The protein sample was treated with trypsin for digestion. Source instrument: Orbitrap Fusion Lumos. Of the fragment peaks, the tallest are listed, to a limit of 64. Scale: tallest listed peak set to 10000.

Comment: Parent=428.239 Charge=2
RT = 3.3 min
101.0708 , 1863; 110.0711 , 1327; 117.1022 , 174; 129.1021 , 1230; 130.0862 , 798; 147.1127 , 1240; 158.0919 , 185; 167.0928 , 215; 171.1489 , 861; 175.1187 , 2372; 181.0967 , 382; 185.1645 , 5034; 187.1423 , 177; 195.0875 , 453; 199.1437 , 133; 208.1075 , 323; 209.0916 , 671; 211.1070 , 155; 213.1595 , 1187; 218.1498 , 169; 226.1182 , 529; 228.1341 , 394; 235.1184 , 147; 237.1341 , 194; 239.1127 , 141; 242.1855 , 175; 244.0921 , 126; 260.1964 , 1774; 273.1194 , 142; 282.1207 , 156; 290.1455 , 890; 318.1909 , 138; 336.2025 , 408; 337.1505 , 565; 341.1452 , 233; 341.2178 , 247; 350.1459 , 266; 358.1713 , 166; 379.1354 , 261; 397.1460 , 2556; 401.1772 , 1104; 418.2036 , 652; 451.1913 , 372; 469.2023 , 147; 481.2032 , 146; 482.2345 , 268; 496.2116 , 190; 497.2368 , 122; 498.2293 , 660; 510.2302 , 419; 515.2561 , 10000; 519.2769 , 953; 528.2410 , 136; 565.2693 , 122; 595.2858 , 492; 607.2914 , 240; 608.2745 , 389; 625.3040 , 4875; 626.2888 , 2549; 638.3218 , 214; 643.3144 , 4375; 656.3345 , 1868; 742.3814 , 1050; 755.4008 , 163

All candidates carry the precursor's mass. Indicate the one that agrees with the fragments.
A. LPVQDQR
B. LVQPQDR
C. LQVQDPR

B fits best. Tally of matched b and y ions: 3 for A, 8 for B and 4 for C.

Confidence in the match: high, 99%
Matched peaks:
imm. Q	101.0708
y1-NH3	158.0919
y1	175.1187
a2	185.1645
b2	213.1595
QP internal	226.1182
VQ internal	228.1341
QD internal	244.0921
y2-NH3	273.1194
y2	290.1455
PQD internal	341.1452
b3	341.2178
y3-NH3	401.1772
y3	418.2036
QPQD internal	469.2023
y4-NH3	498.2293
y4	515.2561
y5-H2O	625.3040
y5-NH3	626.2888
y5	643.3144
y6	742.3814